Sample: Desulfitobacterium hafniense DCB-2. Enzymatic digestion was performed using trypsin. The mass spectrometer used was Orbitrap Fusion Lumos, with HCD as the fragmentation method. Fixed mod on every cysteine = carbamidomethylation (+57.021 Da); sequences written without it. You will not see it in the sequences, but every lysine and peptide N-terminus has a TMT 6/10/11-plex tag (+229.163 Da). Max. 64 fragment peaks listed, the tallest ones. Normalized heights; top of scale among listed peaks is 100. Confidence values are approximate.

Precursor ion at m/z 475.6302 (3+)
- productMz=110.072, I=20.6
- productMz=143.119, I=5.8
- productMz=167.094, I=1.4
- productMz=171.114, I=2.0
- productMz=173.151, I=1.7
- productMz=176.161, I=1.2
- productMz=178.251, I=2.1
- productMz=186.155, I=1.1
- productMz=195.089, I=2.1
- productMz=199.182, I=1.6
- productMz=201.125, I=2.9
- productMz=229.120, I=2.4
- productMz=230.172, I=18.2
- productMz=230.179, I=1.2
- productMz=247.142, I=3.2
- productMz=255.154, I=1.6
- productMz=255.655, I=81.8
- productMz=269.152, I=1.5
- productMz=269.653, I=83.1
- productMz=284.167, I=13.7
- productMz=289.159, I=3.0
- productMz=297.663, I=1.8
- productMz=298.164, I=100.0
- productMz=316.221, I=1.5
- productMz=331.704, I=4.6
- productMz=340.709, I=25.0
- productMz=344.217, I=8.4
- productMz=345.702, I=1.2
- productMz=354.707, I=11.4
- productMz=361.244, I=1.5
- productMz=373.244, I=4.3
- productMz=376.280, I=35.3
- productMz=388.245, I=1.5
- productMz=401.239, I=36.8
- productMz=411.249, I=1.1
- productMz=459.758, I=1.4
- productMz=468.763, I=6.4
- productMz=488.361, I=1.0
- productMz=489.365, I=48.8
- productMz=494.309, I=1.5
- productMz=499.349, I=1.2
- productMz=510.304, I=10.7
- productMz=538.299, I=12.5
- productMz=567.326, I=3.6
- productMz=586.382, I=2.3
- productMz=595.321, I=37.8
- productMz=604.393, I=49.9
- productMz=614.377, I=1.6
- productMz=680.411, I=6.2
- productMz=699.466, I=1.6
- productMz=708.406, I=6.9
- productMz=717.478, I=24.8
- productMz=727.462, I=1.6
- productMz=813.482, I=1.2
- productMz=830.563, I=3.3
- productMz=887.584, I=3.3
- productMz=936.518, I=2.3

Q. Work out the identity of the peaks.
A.
* 376.280 = y1+ +K
* 489.365 = y2+ +L
* 604.393 = y3+ +D
* 717.478 = y4+ +L
* 830.563 = y5+ +L
* 887.584 = y6+ +G
* 344.217 = b1+ +N
* 401.239 = b2+ +G
* 538.299 = b3+ +H
* 269.653 = b3++
* 595.321 = b4+ +G
* 298.164 = b4++
* 708.406 = b5+ +L
* 354.707 = b5++
* 411.249 = b6++ +L
* 936.518 = b7+ +D
* 468.763 = b7++
* 586.382 = y3-H2O+
* 699.466 = y4-H2O+
* 289.159 = b4-H2O++
* 345.702 = b5-H2O++
* 459.758 = b7-H2O++
* 316.221 = a1+
* 373.244 = a2+
* 510.304 = a3+
* 567.326 = a4+
* 680.411 = a5+
* 143.119 = internal-GL-CO
* 167.094 = internal-GH-CO
* 171.114 = internal-GL
* 195.089 = internal-GH
* 201.125 = internal-LD-CO
* 229.120 = internal-LD
* 110.072 = imm H
* 230.172 = intact tag

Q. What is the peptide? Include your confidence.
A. NGHGLLDLK
Estimated probability: 99%
Close rivals: nothing close